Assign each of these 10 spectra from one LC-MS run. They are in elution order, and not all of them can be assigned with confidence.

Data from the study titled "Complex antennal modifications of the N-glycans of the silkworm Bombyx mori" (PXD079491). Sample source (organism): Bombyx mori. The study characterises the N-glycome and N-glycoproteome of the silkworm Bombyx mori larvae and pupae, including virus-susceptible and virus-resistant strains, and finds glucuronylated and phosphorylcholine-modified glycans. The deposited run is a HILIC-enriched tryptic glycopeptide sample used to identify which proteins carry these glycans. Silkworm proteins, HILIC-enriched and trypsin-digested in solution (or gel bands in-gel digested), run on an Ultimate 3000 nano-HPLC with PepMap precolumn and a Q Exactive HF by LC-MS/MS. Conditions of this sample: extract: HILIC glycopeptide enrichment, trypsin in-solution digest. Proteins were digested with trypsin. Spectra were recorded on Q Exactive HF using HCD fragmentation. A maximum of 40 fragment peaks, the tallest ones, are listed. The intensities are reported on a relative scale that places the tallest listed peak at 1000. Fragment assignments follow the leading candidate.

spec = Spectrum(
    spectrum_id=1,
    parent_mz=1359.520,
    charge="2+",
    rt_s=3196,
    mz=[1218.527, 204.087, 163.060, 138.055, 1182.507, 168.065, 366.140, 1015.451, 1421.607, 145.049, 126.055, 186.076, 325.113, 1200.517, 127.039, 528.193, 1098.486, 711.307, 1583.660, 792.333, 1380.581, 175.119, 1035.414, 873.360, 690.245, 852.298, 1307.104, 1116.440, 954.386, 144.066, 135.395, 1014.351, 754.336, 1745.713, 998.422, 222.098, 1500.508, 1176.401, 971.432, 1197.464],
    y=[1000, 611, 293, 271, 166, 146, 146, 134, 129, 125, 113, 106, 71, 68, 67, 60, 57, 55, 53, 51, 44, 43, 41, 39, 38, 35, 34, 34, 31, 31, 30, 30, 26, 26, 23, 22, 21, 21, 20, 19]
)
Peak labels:
  175.12 y1
  754.34 y6
  138.06 oxonium HexNAc fragment
  144.07 oxonium HexNAc fragment
  168.07 oxonium HexNAc-2H2O
  186.08 oxonium HexNAc-H2O
  204.09 oxonium HexNAc
  366.14 oxonium HexHexNAc
  528.19 oxonium Hex2HexNAc
  711.31 Y2++
  792.33 Y3++
  873.36 Y4++
  954.39 Y5++
  1015.45 Y0
  1218.53 Y1
  1421.61 Y2
  1583.66 Y3
  1745.71 Y4
Peptide call: N[Glycan:HexNAc2Hex8]FTAEYDR
Confidence: 0.90
Elemental formula: C108H168N14O66
Share of listed intensity explained: 68%
Precursor neutral mass: 2717.025 Da
Residues whose order the peaks leave open: N1-F2, T3-D7

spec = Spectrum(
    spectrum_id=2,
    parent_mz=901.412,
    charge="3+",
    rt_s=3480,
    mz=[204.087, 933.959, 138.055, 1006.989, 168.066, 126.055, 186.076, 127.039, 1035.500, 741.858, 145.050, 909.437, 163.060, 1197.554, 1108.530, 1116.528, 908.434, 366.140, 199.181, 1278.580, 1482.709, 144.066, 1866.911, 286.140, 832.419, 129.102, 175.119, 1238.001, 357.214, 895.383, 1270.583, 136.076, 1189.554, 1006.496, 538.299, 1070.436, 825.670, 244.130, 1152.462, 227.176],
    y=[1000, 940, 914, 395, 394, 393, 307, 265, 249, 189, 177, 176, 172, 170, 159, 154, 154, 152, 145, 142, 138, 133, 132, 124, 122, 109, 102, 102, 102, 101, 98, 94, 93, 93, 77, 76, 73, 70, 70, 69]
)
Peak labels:
  175.12 y1
  538.30 y4
  286.14 b3
  1108.53 b11-H2O
  138.06 oxonium HexNAc fragment
  144.07 oxonium HexNAc fragment
  168.07 oxonium HexNAc-2H2O
  186.08 oxonium HexNAc-H2O
  204.09 oxonium HexNAc
  366.14 oxonium HexHexNAc
  832.42 Y0++
  933.96 Y1++
  1006.99 Y1+Fuc++
  1035.50 Y2++
  1116.53 Y3++
  1197.55 Y4++
  1278.58 Y5++
  1866.91 Y1
  136.08 immonium Y
Peptide call: LDGVPEKN[Glycan:HexNAc2Hex3Fuc1]GTDTYVR
Confidence: 0.90
Elemental formula: C111H180N22O55
Share of listed intensity explained: 67%
Precursor neutral mass: 2701.214 Da
Residues whose order the peaks leave open: L1-G3, V4-D11, T12-V14

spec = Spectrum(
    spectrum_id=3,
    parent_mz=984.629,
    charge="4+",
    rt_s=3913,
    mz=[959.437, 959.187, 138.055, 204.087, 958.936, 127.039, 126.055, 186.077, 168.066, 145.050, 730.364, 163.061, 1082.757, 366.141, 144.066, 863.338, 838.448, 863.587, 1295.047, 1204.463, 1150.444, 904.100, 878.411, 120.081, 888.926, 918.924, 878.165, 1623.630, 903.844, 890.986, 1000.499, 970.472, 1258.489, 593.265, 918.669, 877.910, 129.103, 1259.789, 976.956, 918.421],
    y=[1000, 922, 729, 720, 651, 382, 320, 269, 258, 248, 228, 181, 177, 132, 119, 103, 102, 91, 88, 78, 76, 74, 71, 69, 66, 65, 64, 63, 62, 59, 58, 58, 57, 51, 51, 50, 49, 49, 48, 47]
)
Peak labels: no assignments
Peptide call: not identified
Precursor neutral mass: 3934.487 Da

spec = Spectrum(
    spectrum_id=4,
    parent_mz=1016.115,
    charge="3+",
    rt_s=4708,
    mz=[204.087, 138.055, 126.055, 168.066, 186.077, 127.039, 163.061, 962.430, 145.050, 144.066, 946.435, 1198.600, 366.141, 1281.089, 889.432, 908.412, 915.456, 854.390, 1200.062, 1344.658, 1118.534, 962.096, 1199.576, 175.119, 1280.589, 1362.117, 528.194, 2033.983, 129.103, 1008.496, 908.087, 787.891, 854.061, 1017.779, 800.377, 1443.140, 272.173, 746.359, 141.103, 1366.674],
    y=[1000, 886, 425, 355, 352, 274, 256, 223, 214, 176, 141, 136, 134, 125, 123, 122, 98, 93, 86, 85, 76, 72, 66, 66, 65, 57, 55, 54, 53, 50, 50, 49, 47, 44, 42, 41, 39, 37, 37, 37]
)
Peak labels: no assignments
Peptide call: no peptide assigned
Precursor neutral mass: 3045.323 Da

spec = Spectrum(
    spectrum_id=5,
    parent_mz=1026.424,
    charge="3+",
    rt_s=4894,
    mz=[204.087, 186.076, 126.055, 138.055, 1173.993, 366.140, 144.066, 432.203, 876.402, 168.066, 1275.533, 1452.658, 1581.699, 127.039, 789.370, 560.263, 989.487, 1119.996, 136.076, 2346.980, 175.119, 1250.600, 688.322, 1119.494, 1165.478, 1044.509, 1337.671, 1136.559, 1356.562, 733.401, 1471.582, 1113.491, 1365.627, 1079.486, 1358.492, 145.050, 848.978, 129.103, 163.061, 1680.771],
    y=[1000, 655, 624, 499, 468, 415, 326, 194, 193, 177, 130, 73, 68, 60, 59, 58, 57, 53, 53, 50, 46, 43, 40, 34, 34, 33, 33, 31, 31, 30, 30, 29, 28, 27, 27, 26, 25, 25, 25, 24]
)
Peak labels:
  175.12 y1
  432.20 y3
  560.26 y4
  688.32 y5
  789.37 y6
  876.40 y7
  989.49 y8
  1136.56 y9
  1250.60 y10
  1365.63 y11
  1452.66 y12
  1581.70 y13
  1680.77 y14
  1358.49 b12
  1471.58 b13
  138.06 oxonium HexNAc fragment
  144.07 oxonium HexNAc fragment
  168.07 oxonium HexNAc-2H2O
  186.08 oxonium HexNAc-H2O
  204.09 oxonium HexNAc
  366.14 oxonium HexHexNAc
  1173.99 Y0++
  1275.53 Y1++
  2346.98 Y0
  136.08 immonium Y
Peptide call: DGYGNC[Carbamidomethyl]VESDNFISTQQPC[Carbamidomethyl]R with O-linked sugar of composition HexNAc2Hex2 (+730.264 Da) (unlocalised)
Confidence: 0.90
Precursor neutral mass: 3076.250 Da

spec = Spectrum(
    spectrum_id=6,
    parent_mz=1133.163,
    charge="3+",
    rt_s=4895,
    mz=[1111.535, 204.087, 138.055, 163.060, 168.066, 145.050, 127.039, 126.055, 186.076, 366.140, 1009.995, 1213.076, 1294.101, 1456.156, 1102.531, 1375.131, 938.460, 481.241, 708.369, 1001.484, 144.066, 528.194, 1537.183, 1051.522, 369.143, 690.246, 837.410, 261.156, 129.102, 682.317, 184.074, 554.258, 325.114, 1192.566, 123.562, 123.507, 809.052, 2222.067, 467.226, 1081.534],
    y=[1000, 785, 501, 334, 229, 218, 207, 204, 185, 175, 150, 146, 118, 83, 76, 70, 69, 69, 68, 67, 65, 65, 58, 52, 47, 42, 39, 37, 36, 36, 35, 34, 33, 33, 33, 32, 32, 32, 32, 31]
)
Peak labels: no assignments
Peptide call: unknown
Precursor neutral mass: 3396.467 Da

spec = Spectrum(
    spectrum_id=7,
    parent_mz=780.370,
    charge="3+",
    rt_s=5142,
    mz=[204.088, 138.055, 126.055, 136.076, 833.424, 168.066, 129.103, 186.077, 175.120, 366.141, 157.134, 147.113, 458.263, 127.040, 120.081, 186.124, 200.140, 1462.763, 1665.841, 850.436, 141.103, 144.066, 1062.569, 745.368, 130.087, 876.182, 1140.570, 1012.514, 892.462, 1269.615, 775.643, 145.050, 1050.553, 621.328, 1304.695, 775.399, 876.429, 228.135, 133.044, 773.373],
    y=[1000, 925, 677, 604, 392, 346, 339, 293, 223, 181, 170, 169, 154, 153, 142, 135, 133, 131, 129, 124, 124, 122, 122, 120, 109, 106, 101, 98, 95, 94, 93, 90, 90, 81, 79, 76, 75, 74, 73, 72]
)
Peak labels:
  147.11 y1
  458.26 y4
  621.33 y5
  850.44 y7
  1050.55 y9
  228.14 b2
  129.10 y1-H2O
  130.09 y1-NH3
  200.14 a2
  138.06 oxonium HexNAc fragment
  144.07 oxonium HexNAc fragment
  168.07 oxonium HexNAc-2H2O
  186.08 oxonium HexNAc-H2O
  204.09 oxonium HexNAc
  366.14 oxonium HexHexNAc
  833.42 Y1++
  1462.76 Y0
  1665.84 Y1
  136.08 immonium Y
Peptide call: NLNASITQYPVDK plus an N-glycan near 876 Da; its composition is open
Confidence: 0.90
Precursor neutral mass: 2338.088 Da

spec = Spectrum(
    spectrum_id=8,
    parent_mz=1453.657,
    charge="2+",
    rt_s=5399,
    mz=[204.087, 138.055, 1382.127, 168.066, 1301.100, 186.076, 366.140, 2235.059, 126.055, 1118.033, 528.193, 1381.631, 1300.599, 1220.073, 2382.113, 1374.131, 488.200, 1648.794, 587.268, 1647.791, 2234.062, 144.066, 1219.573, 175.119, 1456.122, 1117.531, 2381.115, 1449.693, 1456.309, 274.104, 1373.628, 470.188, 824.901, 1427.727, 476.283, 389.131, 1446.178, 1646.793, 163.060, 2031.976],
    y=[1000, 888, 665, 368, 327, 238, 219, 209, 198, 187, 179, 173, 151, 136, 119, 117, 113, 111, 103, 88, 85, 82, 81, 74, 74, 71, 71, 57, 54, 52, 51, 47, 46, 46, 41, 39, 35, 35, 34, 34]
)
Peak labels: no assignments
Peptide call: no confident match
Precursor neutral mass: 2905.299 Da

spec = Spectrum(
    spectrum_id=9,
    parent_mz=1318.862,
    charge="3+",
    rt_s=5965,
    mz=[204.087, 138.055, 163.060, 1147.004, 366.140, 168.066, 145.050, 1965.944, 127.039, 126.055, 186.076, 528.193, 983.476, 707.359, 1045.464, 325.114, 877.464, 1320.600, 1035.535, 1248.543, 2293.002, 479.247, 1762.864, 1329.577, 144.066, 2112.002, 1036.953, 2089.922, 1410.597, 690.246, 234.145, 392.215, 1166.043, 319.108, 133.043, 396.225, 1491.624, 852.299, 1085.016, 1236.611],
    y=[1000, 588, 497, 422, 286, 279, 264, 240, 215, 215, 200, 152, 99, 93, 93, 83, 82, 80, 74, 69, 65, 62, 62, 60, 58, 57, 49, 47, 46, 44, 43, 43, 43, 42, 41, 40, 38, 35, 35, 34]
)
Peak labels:
  234.15 y2
  392.22 y4
  479.25 y5
  707.36 y7
  877.46 y9
  1035.54 y11
  1236.61 y13
  319.11 b3
  138.06 oxonium HexNAc fragment
  144.07 oxonium HexNAc fragment
  168.07 oxonium HexNAc-2H2O
  186.08 oxonium HexNAc-H2O
  204.09 oxonium HexNAc
  366.14 oxonium HexHexNAc
  528.19 oxonium Hex2HexNAc
  1045.46 Y0++
  1147.00 Y1++
  1248.54 Y2++
  1329.58 Y3++
  1410.60 Y4++
  1491.62 Y5++
  2089.92 Y0
  2293.00 Y1
  133.04 immonium C(cam)
Peptide call: SAC[Carbamidomethyl]VC[Carbamidomethyl]EFSN[Glycan:HexNAc2Hex9]GTGIDLSSASK
Confidence: 0.90
Elemental formula: C154H252N26O89S2
Share of listed intensity explained: 66%
Precursor neutral mass: 3953.564 Da
Residues whose order the peaks leave open: S1-C3, V4-F7, S8-N9, G10-T11, G12-I13, D14-L15, S17-A18, S19-K20

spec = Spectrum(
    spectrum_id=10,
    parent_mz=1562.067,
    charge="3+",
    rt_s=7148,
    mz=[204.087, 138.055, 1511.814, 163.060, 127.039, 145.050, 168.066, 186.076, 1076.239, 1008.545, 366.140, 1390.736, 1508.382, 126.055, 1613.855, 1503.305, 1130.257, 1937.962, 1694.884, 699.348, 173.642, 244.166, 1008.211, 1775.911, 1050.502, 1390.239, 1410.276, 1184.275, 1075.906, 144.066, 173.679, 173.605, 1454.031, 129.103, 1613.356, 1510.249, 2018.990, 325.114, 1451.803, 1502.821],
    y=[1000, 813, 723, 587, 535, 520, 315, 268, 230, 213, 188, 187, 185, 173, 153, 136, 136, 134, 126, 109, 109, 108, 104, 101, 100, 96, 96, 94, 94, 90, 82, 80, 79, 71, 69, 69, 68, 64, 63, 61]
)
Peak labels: no assignments
Peptide call: no peptide assigned
Precursor neutral mass: 4683.179 Da